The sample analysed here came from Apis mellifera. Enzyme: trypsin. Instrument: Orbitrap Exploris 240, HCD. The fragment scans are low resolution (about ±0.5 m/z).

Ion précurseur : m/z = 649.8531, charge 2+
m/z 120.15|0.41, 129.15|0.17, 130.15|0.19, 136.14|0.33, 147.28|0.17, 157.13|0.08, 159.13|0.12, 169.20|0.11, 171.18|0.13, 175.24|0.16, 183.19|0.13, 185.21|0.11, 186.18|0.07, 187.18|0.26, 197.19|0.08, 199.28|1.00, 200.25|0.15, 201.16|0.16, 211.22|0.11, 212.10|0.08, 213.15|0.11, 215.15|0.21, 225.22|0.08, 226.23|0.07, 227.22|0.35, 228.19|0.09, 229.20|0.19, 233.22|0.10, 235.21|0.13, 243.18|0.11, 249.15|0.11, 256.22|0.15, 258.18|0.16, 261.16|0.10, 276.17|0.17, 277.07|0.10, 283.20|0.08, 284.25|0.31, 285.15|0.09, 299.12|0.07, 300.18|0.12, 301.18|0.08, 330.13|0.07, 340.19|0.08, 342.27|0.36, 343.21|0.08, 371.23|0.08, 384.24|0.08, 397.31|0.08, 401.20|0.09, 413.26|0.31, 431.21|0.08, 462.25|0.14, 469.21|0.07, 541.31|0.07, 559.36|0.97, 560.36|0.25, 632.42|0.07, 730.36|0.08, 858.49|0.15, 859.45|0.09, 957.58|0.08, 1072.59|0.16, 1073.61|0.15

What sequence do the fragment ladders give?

Precursor m/z = 649.8531, charge = 2+, neutral mass = 1297.692 Da.

y ions in order from the C-terminus, measured from water plus a proton (19.018):
y1 147.28: +128.26 = K/Q
y2 276.17: +128.89 = E
y3 462.25: +186.08 = W
y4 559.36: +97.11 = P
y(n) 858.49: +299.13 = a gap that may be L/I + W (this step gives no order)
y(n) 957.58: +99.09 = V
y(n) 1072.59: +115.01 = D
Intact peptide (MH+) less the final y ion: 226.11 = a gap that may be E + P, or L/I + L/I (this step gives no order)

Reading the b ions from the N-terminus, with a proton (1.007) as the start:
b2 227.22: +226.21 = a gap that may be E + P, or L/I + L/I (this step gives no order)
b3 342.27: +115.05 = D

Result: [gap 226.21]DV[gap 299.13]PWE(K/Q), incomplete where a mass is shown.

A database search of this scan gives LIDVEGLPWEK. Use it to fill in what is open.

226.21 = LI (calculated 226.168)
299.13 = EGL (calculated 299.148)
The whole peptide comes to 1297.692 Da, against 1297.692 measured.

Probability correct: 0.99
Annotated peaks:
m/z 199.28: a(2)
m/z 559.36: y(4)
m/z 342.27: b(3)
m/z 227.22: b(2)
m/z 413.26: a(4)
m/z 560.36: y(4) isotope
m/z 130.15: y(1)-NH3
m/z 276.17: y(2)
m/z 129.15: y(1)-H2O
m/z 147.28: y(1)
m/z 1072.59: y(9)
m/z 258.18: y(2)-H2O
m/z 858.49: y(7)
m/z 462.25: y(3)
m/z 159.13: immonium W
m/z 859.45: y(7) isotope
m/z 957.58: y(8)
m/z 541.31: y(4)-H2O